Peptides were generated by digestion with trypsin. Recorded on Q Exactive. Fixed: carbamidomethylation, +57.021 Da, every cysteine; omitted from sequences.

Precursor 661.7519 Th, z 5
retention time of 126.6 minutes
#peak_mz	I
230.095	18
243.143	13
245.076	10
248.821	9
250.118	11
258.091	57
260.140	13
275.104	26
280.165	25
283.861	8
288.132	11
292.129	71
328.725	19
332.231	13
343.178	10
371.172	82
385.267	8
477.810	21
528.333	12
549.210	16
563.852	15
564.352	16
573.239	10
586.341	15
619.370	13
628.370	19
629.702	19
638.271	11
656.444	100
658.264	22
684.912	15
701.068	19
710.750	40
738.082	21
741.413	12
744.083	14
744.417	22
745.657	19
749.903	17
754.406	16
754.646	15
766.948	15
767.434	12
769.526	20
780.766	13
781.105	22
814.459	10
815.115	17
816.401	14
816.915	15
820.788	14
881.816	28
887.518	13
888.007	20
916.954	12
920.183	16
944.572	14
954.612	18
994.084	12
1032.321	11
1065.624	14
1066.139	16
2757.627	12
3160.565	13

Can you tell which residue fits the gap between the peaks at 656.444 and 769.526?
Gap: 113.082 | Match: leucine or isoleucine (L/I) | Residue mass: 113.084

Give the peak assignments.
230.095 = internal PC-CO; 243.143 = internal NK; 245.076 = internal ED; 258.091 = internal PC; 275.104 = b(2)-NH3; 292.129 = b(2); 328.725 = y(6)^2+; 332.231 = y(3); 371.172 = b(3)-H2O; 385.267 = y(7)^2+; 477.810 = y(9)^2+; 528.333 = y(10)^2+; 549.210 = b(4); 563.852 = y(11)^2+; 564.352 = y(11)^2+ isotope; 619.370 = y(12)-H2O^2+; 628.370 = y(12)^2+; 629.702 = y(17)^3+; 656.444 = y(6); 658.264 = internal PSTQED; 684.912 = y(13)^2+; 701.068 = y(19)^3+; 744.083 = y(20)^3+; 744.417 = y(20)^3+ isotope; 769.526 = y(7); 881.816 = y(24)^3+; 887.518 = y(16)^2+; 954.612 = y(9)

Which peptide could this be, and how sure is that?
  YQPCLPSTQEDVINKYLEATGQLPVKKGK (near certain, 99%)